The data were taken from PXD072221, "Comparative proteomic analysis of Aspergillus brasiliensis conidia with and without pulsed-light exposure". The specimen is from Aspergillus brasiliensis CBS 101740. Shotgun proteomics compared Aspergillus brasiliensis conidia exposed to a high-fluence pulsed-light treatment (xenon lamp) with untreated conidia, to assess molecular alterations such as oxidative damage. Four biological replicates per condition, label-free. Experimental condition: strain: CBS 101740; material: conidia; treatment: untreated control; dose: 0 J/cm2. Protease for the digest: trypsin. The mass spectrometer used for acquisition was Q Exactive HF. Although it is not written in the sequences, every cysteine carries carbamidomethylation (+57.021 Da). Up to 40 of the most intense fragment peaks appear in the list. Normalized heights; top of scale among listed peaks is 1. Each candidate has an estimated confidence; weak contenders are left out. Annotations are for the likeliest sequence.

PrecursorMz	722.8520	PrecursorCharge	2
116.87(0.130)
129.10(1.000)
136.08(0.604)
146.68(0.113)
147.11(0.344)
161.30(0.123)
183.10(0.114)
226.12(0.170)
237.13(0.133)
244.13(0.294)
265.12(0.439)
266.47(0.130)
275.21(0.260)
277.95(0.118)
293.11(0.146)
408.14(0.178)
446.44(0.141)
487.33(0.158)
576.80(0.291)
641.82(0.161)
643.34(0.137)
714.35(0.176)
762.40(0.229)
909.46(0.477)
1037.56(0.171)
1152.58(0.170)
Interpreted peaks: y1-18 = 129.10; Imm-Y = 136.08; y7 = 909.46; a2 = 265.12; y1 = 147.11; internal-DK = 244.13; y9(2+) = 576.80; y2 = 275.21; y6 = 762.40; b3 = 408.14; y8 = 1037.56; y9 = 1152.58; b2 = 293.11; y5-18 = 643.34
Ranked matches: {"YEDKFTEQEKK": "firm"}
Modified residues: none
Molecular formula: C64H97N15O23
Theoretical neutral mass: 1443.6882 Da
Precursor error: +0.9 ppm
Cleavages seen: 6 of 10
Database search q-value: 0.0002
Protein: Uncharacterized protein (ASPBRDRAFT_193969, A0A1L9UUE7)
Protein positions: 1041-1051
Protein's organism: Aspergillus brasiliensis
Order taken from the database: Y1-E2, T6-E9